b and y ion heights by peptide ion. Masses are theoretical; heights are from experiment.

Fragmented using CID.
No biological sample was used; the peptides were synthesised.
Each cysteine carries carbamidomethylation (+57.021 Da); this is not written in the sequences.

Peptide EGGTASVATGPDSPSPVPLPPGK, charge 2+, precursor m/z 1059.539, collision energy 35
301.1870 2 y3
398.2398 51 y4
503.2096 1 b6
511.3239 2 y5
538.3110 3 y11++
602.2780 3 b7
608.3766 42 y6
673.3151 5 b8
723.3854 1 y15++
774.3629 5 b9
804.4978 14 y8
831.3843 6 b10
851.9542 3 y18++
887.4727 3 y19++
891.5298 4 y9
966.5073 3 y21++
988.5826 32 y10
995.0180 1 y22++
1043.4640 13 b12
1075.6146 26 y11
1130.4960 9 b13
1190.6416 3 y12
1287.6943 60 y13
1314.5808 7 b15
1344.7158 100 y14
1445.7634 61 y15
1510.7020 41 b17
1516.8005 77 y16
1607.7548 1 b18
1615.8690 11 y17
1702.9010 23 y18
1720.8389 81 b19
1817.8916 1 b20
1971.9658 1 b22

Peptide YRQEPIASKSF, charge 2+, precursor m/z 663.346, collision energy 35
253.1183 8 y2
320.1717 4 b2
337.6665 2 b5++
381.2133 9 y3
429.7271 3 b7++
448.2303 4 b3
468.2453 17 y4
473.2431 3 b8++
503.7638 1 y9++
537.2905 16 b9++
539.2824 16 y5
577.2729 43 b4
580.8066 100 b10++
674.3256 2 b5
749.4192 20 y7
787.4097 46 b6
858.4468 89 b7
945.4789 63 b8
1006.5204 2 y9
1073.5739 24 b9

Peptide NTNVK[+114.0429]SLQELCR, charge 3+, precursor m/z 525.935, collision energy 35
175.1190 5 y1
216.0979 14 b2
224.6205 2 y3++
289.1418 2 y4++
330.1408 9 b3
335.1496 16 y2
336.1772 5 b5++
353.1711 22 y5++
379.6932 4 b6++
409.7131 15 y6++
429.2092 25 b4
436.2352 7 b7++
448.2337 30 y3
453.2291 25 y7++
500.2645 23 b8++
564.7858 10 b9++
574.2980 66 y8++
577.2762 51 y4
621.3279 6 b10++
623.8323 32 y9++
671.3471 10 b5
680.8537 100 y10++
701.3432 9 b11++
705.3348 43 y5
731.3776 7 y11++
758.3792 4 b6
818.4189 2 y6
871.4632 5 b7
905.4509 6 y7

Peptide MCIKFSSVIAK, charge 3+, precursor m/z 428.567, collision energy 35
147.1128 3 y1
218.1499 4 y2
259.1708 1 y5++
292.0784 19 b2
302.6869 2 y6++
331.2340 15 y3
340.6666 4 b5++
376.2211 4 y7++
384.1826 5 b6++
405.1625 7 b3
440.2686 11 y8++
477.2328 2 b8++
496.8106 54 y9++
517.3344 11 y5
533.2574 4 b4
569.2934 6 b10++
576.8259 100 y10++
604.3665 11 y6
680.3259 2 b5
751.4349 16 y7
767.3578 1 b6
854.3899 2 b7
879.5298 2 y8
953.4583 3 b8

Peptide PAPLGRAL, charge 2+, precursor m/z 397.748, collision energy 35
169.0972 19 b2
313.7029 100 y6++
332.2005 1 b7++
349.2214 4 y7++
379.2340 4 b4
416.2616 7 y4
529.3456 4 y5
626.3984 58 y6
697.4355 2 y7